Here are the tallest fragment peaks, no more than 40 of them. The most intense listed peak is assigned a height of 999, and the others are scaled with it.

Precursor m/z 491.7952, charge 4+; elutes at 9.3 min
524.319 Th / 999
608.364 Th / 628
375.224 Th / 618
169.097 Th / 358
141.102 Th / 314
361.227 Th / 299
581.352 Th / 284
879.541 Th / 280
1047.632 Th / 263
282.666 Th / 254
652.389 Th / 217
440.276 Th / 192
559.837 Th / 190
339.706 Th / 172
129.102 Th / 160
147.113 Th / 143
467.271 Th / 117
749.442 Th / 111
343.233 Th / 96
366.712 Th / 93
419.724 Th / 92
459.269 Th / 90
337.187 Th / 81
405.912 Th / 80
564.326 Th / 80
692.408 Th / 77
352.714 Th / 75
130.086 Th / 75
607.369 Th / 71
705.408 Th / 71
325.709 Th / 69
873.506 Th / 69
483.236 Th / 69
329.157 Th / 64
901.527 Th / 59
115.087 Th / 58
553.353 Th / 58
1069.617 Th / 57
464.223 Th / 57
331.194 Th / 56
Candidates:
* KRAPQPAPAPAPSRPVPVK (90%)
Chemical formula: C89H150N28O22 | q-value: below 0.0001 | Source protein: Translation initiation factor IF-2 (infB, B2UQQ3) | Position in protein: 25-43 | Organism: Akkermansia muciniphila | Stretches of unproven order: K1-Q5, P10-A11, P12-V16, P17-V18
Fragment matches:
y1-H2O	129.10
y1-NH3	130.09
internal-AP-CO	141.10
y1	147.11
internal-AP	169.10
b5-NH3++	282.67
b6-NH3++	331.19
internal-PAPA	337.19
b6++	339.71
y3	343.23
b7-NH3++	366.71
b7++	375.22
y12+++	405.91
y8++	440.28
b9++	459.27
y10++	524.32
a5	553.35
y11++	559.84
b5-NH3	564.33
b5	581.35
y12++	608.36
y14++	692.41
b7	749.44
y8	879.54
y10	1047.63

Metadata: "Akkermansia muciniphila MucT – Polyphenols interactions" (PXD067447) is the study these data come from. Organism: Akkermansia muciniphila ATCC BAA-835. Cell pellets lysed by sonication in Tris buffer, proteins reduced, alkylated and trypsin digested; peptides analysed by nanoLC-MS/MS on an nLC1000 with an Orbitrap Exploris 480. Conditions of this sample: strain: MucT (ATCC BAA-835); material: cells; medium: basal medium; treatment: vehicle control; time: 12 h. The proteins had been digested by trypsin. Data were collected with HCD fragmentation on Orbitrap Exploris 480.